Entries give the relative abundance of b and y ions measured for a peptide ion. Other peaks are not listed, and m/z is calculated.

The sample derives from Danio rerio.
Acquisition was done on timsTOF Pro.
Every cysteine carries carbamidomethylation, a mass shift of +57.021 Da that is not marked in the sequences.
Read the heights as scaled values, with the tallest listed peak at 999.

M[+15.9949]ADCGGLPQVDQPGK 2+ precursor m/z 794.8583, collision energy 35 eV
301.1870	999	y3
334.1067	212	b3
429.2456	504	y4
494.1374	242	b4
544.2726	262	y5
551.1589	484	b5
608.1803	121	b6
643.3409	383	y6
721.2644	202	b7
771.3995	91	y7
868.4523	515	y8
946.3757	212	b9

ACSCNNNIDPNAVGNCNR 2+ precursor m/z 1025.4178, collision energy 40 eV
289.1619	315	y2
449.1925	248	y3
479.1377	481	b4
563.2355	315	y4
593.1807	346	b5
620.2569	999	y5
707.2236	233	b6
719.3253	473	y6
790.3624	188	y7
821.2665	285	b7
904.4054	195	y8
934.3506	421	b8
1001.4581	270	y9
1049.3776	563	b9
1116.4851	270	y10
1146.4303	188	b10
1229.5691	173	y11
1260.4731	75	b11
1343.6121	135	y12
1430.5787	143	b13
1457.6550	83	y13

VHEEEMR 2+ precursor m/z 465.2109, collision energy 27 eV
237.1346	225	b2
306.1594	612	y2
366.1772	162	b3
435.2020	387	y3
495.2198	306	b4
564.2446	432	y4
624.2624	405	b5
693.2872	999	y5
755.3029	117	b6
830.3461	639	y6

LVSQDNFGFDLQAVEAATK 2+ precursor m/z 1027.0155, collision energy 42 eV
248.1605	372	y2
300.1918	539	b3
319.1976	950	y3
390.2347	588	y4
428.2504	490	b4
519.2773	999	y5
543.2773	225	b5
618.3457	186	y6
657.3203	108	b6
689.3828	392	y7
804.3887	88	b7
817.4414	362	y8
861.4101	284	b8
930.5255	421	y9
1045.5524	842	y10
1192.6208	196	y11
1249.6423	353	y12

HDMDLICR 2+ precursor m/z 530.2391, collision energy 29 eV
253.0931	541	b2
335.1496	367	y2
384.1336	238	b3
448.2337	834	y3
499.1606	422	b4
561.3177	770	y4
612.2446	724	b5
676.3447	367	y5
725.3287	82	b6
807.3851	220	y6
885.3593	257	b7
922.4121	999	y7

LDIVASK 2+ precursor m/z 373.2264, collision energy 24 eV
229.1183	209	b2
234.1448	385	y2
305.1819	999	y3
404.2504	290	y4
517.3344	196	y5
632.3614	547	y6

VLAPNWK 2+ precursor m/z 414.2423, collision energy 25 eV
213.1598	682	b2
333.1921	547	y2
447.2350	362	y3
544.2878	818	y4
615.3250	999	y5
728.4090	330	y6

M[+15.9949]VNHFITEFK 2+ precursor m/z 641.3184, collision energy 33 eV
294.1812	542	y2
361.1540	999	b3
423.2238	626	y3
498.2129	169	b4
524.2715	372	y4
637.3555	169	y5
645.2814	660	b5
758.3654	931	b6
784.4240	440	y6
859.4131	626	b7
921.4829	186	y7
988.4557	322	b8
1035.5258	576	y8
1135.5240	186	b9

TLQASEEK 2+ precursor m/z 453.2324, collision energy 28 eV
276.1554	230	y2
343.1976	211	b3
405.1980	346	y3
492.2300	221	y4
563.2672	643	y5
630.3093	86	b6
691.3257	999	y6
804.4098	202	y7

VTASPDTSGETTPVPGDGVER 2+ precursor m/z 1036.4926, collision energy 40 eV
304.1616	110	y2
359.1925	512	b4
403.2299	110	y3
460.2514	268	y4
571.2722	122	b6
632.2998	292	y6
672.3199	560	b7
729.3526	999	y7
925.4738	244	y9
945.4160	134	b10
1026.5215	122	y10
1046.4636	122	b11
1127.5691	110	y11
1147.5114	146	b12
1313.6332	366	y13
1343.6326	146	b14

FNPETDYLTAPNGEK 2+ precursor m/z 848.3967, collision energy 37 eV
262.1186	266	b2
276.1554	722	y2
333.1768	81	y3
359.1714	370	b3
447.2198	260	y4
488.2140	294	b4
544.2725	999	y5
589.2617	139	b5
615.3097	589	y6
704.2886	121	b6
716.3574	560	y7
829.4414	260	y8
867.3519	393	b7
980.4360	139	b8
992.5048	208	y9
1107.5317	173	y10
1208.5793	104	y11
1337.6219	52	y12
1434.6747	81	y13